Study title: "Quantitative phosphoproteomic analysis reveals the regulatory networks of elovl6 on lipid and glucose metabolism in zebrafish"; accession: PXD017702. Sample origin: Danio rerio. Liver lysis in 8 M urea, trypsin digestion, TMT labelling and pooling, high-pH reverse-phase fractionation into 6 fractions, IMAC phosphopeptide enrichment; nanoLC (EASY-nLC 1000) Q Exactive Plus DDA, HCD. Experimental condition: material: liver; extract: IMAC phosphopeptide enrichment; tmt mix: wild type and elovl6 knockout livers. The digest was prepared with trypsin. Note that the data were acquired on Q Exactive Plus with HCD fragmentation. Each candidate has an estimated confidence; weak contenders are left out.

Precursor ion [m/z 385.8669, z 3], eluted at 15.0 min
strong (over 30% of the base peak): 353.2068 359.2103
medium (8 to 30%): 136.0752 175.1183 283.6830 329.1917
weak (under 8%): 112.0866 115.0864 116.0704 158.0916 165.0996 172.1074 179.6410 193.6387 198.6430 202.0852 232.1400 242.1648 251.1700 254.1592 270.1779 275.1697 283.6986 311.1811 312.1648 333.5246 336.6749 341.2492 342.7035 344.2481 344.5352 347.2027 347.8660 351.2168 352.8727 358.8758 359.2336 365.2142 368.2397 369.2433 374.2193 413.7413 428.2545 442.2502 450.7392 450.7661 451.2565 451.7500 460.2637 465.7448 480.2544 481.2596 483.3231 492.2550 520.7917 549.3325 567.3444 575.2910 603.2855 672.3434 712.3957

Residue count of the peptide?
A total of 7 residues.

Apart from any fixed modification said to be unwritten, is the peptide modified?
Yes. Reportable: a TMT 6/10/11-plex tag on the N-terminus and phosphorylation on T3.

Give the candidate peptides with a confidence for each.
- (tmt)-RPT(ph)YPGR	0.99

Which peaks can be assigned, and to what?
112.0866 is imm(R-NH3) | 136.0752 is imm(Y) | 158.0916 is y1-NH3 | 165.0996 is y3(2+) | 175.1183 is y1 | 193.6387 is b1(2+) | 232.1400 is y2 | 242.1648 is b2(2+) | 283.6830 is b3-H3PO4(2+) | 311.1811 is y3-H2O | 312.1648 is y3-NH3 | 329.1917 is y3 | 336.6749 is y6-H3PO4(2+) | 353.2068 is p-H3PO4(3+) | 365.2142 is b4-H3PO4(2+) | 413.7413 is b5-H3PO4(2+) | 442.2502 is b6-H3PO4(2+) | 483.3231 is b2 | 492.2550 is y4 | 575.2910 is y5-H3PO4 | 672.3434 is y6-H3PO4

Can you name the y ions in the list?
y1, y2, y3 and y4.

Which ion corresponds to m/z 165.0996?
The peak at m/z 165.0996 belongs to y3(2+), i.e. the last 3 residues (PGR), charge 2+.

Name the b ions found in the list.
b1 and b2.